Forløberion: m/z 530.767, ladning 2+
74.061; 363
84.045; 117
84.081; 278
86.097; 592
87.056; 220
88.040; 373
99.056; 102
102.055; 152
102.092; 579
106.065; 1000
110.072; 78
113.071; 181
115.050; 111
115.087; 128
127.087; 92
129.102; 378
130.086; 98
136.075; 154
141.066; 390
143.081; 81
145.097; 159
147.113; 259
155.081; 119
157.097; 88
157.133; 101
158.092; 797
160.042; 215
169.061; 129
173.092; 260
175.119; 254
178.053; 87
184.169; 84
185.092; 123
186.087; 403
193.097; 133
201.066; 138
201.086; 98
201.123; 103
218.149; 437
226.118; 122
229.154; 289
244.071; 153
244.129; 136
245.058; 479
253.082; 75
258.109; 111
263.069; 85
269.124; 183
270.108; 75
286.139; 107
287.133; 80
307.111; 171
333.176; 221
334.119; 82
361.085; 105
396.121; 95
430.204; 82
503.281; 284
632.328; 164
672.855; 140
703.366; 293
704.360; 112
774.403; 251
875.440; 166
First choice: NATAAEGLDAK
Chance of being right: 0.99
Other candidates: none close
Modified residues: none | Elemental formula: C43H73N13O18 | Monoisotopic mass: 1059.5197 Da | Taxon: Mycolicibacterium smegmatis | Observed mass: 1059.519 Da | Residues whose order the peaks leave open: N1-A2, G7-L8
Annotated peaks: 147.113 = y1, 218.149 = y2, 333.176 = y3, 503.281 = y5, 632.328 = y6, 703.366 = y7, 774.403 = y8, 875.440 = y9, 186.087 = b2, 287.133 = b3, 129.102 = y1-H2O, 130.086 = y1-NH3, 201.123 = y2-NH3, 169.061 = b2-NH3, 269.124 = b3-H2O, 270.108 = b3-NH3, 87.056 = a1, 158.092 = a2, 226.118 = int(ATA-H2O), 244.129 = int(ATA), 258.109 = int(AEG), 286.139 = int(GLD), 74.061 = immonium T, 84.045 = immonium E-H2O, 84.081 = immonium K-NH3, 86.097 = immonium L/I, 88.040 = immonium D, 102.055 = immonium E

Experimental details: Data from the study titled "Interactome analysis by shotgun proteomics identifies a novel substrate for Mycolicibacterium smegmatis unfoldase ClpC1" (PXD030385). Sampled organism(s): Mycolicibacterium smegmatis MC2 155. Recorded for this sample: strain: MC2155; treatment: anti-FLAG co-immunoprecipitation. Digestion: trypsin. Note that the instrument was Q Exactive.